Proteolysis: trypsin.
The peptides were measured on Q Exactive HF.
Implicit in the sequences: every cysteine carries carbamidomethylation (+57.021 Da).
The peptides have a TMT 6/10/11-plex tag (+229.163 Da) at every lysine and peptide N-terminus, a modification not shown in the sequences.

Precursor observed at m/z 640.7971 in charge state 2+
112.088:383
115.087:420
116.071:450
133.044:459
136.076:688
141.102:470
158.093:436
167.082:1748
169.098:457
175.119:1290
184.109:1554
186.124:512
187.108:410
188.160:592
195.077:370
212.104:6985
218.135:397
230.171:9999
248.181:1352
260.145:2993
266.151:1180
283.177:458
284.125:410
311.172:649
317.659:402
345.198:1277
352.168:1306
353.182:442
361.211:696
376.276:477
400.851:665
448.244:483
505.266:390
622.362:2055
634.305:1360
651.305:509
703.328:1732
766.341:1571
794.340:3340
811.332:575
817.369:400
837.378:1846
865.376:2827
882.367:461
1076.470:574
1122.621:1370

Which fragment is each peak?
133.044 immonium C(cam)
187.108 y2-H2O
230.171 intact tag
361.211 b1
448.244 b2
505.266 b3
634.305 b4
766.341 a5
794.340 b5
837.378 a6
865.376 b6
1076.470 b8

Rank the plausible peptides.
MSGECAPNVS
Estimated probability: 0.99

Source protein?
Keratin, type II cytoskeletal 1 (KRT1, P04264, Homo sapiens), residues 493 to 502.